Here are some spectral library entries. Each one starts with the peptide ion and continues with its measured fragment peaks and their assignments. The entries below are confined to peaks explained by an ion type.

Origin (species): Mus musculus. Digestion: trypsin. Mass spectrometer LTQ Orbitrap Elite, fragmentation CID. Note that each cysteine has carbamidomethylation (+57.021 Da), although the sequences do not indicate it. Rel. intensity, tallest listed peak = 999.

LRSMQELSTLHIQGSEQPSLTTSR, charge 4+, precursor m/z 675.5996
363.199 [100] = y3
372.205 [103] = y7-H2O^2+
381.211 [672] = y7^2+
402.162 [89] = internal QGSE
429.729 [36] = b7^2+
436.235 [74] = y8-H2O^2+
445.241 [68] = y8^2+
464.246 [333] = y4
577.330 [158] = y5
604.309 [118] = b16^3+
646.353 [33] = y6-H2O
646.995 [402] = b17^3+
664.363 [137] = y6
679.344 [39] = b18^3+
679.679 [59] = b18^3+ isotope
702.355 [40] = y13^2+
705.383 [54] = b12^2+
708.357 [84] = b19^3+
743.406 [265] = y7-H2O
746.052 [56] = b20^3+
761.414 [999] = y7
769.411 [324] = b13^2+
779.734 [74] = b21^3+
797.922 [106] = b14^2+
832.432 [51] = b15-H2O^2+
841.437 [206] = b15^2+
889.470 [47] = y8
905.958 [302] = b16^2+
960.986 [34] = b17-H2O^2+
969.990 [922] = b17^2+
1053.526 [28] = b19-NH3^2+
Certainty: 99%

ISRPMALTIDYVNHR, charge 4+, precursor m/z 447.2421
201.123 [20] = b2
293.163 [24] = b5^2+
328.681 [117] = b6^2+
339.842 [68] = y8^3+
344.680 [224] = y5^2+
357.224 [37] = b3
377.536 [70] = y9^3+
385.223 [226] = b7^2+
402.193 [122] = y6^2+
426.220 [113] = y3
426.740 [26] = b8-H2O^2+
435.747 [93] = b8^2+
458.735 [198] = y7^2+
483.284 [23] = b9-H2O^2+
509.259 [625] = y8^2+
525.290 [38] = y4
529.279 [135] = y13^3+
529.614 [154] = y13^3+ isotope
540.797 [47] = b10-H2O^2+
549.802 [101] = b10^2+
558.291 [999] = y14^3+
565.800 [180] = y9^2+
585.319 [38] = b5
592.319 [32] = y10-H2O^2+
601.320 [77] = y10^2+
622.328 [29] = b11-H2O^2+
622.829 [30] = b11-H2O^2+ isotope
631.333 [30] = b11^2+
656.354 [212] = b6
688.353 [21] = y5
769.438 [61] = b7
803.379 [34] = y6
Certainty: 99%